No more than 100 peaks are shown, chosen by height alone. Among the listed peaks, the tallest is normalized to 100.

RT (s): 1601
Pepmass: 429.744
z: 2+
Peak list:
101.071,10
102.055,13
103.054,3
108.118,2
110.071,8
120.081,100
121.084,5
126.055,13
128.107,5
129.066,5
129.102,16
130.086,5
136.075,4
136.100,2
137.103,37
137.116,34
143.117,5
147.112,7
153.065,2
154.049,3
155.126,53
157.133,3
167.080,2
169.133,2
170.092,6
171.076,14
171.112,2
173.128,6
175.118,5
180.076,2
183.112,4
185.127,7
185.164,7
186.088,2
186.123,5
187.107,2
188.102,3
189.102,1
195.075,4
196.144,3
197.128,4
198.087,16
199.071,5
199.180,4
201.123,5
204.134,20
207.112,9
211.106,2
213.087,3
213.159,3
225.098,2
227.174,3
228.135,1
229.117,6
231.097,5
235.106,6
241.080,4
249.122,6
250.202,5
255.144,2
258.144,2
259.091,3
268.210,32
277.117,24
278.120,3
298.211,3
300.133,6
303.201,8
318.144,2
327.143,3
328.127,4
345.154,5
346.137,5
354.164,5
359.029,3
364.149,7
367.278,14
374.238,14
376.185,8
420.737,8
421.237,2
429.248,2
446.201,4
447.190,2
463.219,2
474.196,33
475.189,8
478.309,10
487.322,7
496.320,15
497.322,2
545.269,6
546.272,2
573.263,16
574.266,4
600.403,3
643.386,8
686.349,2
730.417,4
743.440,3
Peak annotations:
y1	155.126
y2	268.210
y3	367.278
y4	496.320
y5	643.386
y6	730.417
y1-H2O	137.116
y2-H2O	250.202
y4-H2O	478.309
b2-H2O	198.087
b2-NH3	199.071
b3-H2O	345.154
b3-NH3	346.137
b4-H2O	474.196
b5-H2O	573.263
b6-H2O	686.349
a1	101.071
a2	188.102
parent-H2O(2+)	420.737
int VL-CO	185.164
int EV-CO	201.123
int SF-CO	207.112
int EV-H2O	211.106
int VL	213.159
int EV	229.117
int SF	235.106
int FE-CO	249.122
int FE	277.117
int SFE	364.149
int FEV	376.185
int SFEV	463.219
imm(E)	102.055
imm(F)	120.081
imm(F) 13C	121.084
int FE 13C	278.120
parent-H2O(2+) 13C	421.237
y4 13C	497.322
b5-H2O 13C	574.266
Peptide call: QSFEVLK(+8.01) (0.99)
Molecular formula: C33[13C]6H63N7[15N]2O12; Intensity explained: 60%; Bonds covered: 6 of 6; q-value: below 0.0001; From protein: Ribosomal RNA processing protein 1 homolog B (RRP1B, Q14684); Taxon: Homo sapiens; Residues the ladder does not order: none

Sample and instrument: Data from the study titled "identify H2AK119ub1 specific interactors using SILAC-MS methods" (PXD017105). The sample originates from Homo sapiens. Recorded for this sample: strain: HEK293T; material: nuclear extract pull-down; extract: mononucleosome pull-down, in-gel digest; bait: H2AK119ub1 mononucleosome and unmodified H2A mononucleosome mixed. Enzymatic digestion was performed using trypsin. Fragmentation was carried out by HCD, with Q Exactive as the instrument.